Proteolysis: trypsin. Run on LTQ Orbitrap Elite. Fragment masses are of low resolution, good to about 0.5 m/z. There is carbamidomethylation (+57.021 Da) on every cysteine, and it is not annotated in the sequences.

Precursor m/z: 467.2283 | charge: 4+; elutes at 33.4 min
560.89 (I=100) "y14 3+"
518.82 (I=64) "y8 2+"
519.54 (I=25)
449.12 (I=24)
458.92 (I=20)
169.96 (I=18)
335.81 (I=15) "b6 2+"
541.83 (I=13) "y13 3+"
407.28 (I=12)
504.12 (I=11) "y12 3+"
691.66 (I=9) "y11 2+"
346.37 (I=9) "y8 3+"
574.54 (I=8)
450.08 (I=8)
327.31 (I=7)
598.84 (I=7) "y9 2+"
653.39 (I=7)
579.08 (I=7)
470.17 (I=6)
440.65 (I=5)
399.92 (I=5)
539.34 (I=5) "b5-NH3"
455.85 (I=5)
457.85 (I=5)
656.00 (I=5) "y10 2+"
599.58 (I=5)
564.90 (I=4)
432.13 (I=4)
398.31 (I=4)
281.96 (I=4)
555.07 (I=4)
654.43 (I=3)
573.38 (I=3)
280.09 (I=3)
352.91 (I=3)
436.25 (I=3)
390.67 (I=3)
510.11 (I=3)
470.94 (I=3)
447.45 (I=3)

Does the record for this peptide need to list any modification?
Nope.

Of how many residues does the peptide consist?
Its length is 15 residues.

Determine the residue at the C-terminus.
K (lysine).

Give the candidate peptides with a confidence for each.
1. WGIKANCPCSNRQFK, high

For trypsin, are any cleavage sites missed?
2, C-terminal to K4 and R12.

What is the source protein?
Lysine-specific demethylase 3A (Kdm3a, Q6PCM1), residues 745 to 759.

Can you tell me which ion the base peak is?
The identity of the m/z 560.89 peak is y14 3+: the last 14 residues (GIKANCPCSNRQFK), charge 3+.

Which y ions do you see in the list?
y8, y9, y10, y11, y12, y13 and y14.